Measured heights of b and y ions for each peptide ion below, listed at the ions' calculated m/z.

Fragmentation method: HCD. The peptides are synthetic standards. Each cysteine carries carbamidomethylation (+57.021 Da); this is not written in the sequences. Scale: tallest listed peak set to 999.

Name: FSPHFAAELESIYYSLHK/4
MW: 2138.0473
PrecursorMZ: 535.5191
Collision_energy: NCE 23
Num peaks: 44
147.113 20 y1
235.108 250 b2
284.172 23 y2
308.648 26 b5²⁺
324.179 29 y5²⁺
344.166 25 b6²⁺
379.685 16 b7²⁺
397.256 7 y3
405.711 139 y6²⁺
418.224 13 y10³⁺
444.206 32 b8²⁺
462.253 30 y7²⁺
469.219 36 b4
484.288 83 y4
484.917 4 y12³⁺
500.748 34 b9²⁺
505.769 73 y8²⁺
557.619 30 y14³⁺
565.269 76 b10²⁺
570.290 79 y9²⁺
603.305 156 y15³⁺
608.785 96 b11²⁺
626.832 103 y10²⁺
635.656 999 y16³⁺
647.351 199 y5
664.667 281 y17³⁺
664.988 366 b17³⁺
665.327 186 b12²⁺
687.325 22 b6
691.354 63 y11²⁺
726.872 95 y12²⁺
746.859 15 b13²⁺
758.362 23 b7
762.391 62 y13²⁺
810.414 266 y6
835.925 66 y14²⁺
887.405 63 b8
904.454 7 y15²⁺
923.499 21 y7
1000.489 17 b9
1010.531 42 y8
1129.531 5 b10
1139.573 6 y9
1216.563 5 b11

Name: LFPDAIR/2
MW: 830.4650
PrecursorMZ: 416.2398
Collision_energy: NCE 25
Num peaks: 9
175.119 19 y1
261.160 122 b2
286.164 784 y5²⁺
288.203 7 y2
359.240 113 y3
359.698 40 y6²⁺
474.267 93 y4
571.320 999 y5
718.388 19 y6

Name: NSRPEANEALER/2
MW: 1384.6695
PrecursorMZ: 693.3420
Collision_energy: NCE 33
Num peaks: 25
175.119 883 y1
202.082 117 b2
304.162 61 y2
358.183 449 b3
385.183 40 b7²⁺
449.704 156 b8²⁺
466.228 42 y8²⁺
485.223 97 b9²⁺
488.283 280 y4
514.754 114 y9²⁺
584.279 261 b5
592.805 61 y10²⁺
617.325 48 y5
636.321 48 y11²⁺
655.316 45 b6
731.368 70 y6
769.359 58 b7
802.405 286 y7
898.401 279 b8
931.448 44 y8
969.438 270 b9
1028.501 999 y9
1082.522 147 b10
1184.602 71 y10
1211.565 235 b11